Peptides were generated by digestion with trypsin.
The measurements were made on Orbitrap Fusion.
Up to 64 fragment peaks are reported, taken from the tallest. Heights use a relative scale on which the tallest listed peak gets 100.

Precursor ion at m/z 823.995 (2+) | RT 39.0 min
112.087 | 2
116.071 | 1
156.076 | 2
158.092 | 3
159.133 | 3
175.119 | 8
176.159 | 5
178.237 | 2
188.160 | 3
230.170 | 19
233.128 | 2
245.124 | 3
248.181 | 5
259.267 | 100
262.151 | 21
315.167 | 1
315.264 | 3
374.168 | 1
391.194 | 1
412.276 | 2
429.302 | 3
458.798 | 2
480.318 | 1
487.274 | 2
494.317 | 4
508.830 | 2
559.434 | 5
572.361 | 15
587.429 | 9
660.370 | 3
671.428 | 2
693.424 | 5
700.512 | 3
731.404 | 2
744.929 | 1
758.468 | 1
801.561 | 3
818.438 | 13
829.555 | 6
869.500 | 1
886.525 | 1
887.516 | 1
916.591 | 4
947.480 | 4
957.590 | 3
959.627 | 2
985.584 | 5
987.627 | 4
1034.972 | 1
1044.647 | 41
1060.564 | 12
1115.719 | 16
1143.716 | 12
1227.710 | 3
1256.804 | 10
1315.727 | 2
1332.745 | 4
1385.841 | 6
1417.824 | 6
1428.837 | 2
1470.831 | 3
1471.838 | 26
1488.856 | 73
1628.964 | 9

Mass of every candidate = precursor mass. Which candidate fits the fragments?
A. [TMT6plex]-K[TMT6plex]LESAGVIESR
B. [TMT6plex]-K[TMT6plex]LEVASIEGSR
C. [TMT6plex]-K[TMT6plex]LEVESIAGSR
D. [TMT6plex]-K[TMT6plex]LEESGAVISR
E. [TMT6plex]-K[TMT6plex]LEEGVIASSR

Answer A: [TMT6plex]-K[TMT6plex]LESAGVIESR. b and y ions matched to peaks: 20 for A, 10 for B, 10 for C, 10 for D and 10 for E.

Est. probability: 0.99
Explained peaks:
* 112.087 = imm. R-NH3
* 158.092 = y1-NH3
* 175.119 = y1
* 230.170 = intact tag
* 245.124 = y2-NH3
* 262.151 = y2
* 315.167 = SAGV internal
* 374.168 = y3-NH3
* 391.194 = y3
* 494.317 = b5 2+
* 559.434 = a1
* 572.361 = b7 2+
* 587.429 = b1
* 660.370 = y6
* 693.424 = b9 2+
* 700.512 = b2
* 731.404 = y7
* 801.561 = a3
* 818.438 = y8
* 829.555 = b3
* 916.591 = b4
* 947.480 = y9
* 959.627 = a5
* 987.627 = b5
* 1044.647 = b6
* 1060.564 = y10
* 1115.719 = a7
* 1143.716 = b7
* 1256.804 = b8
* 1385.841 = b9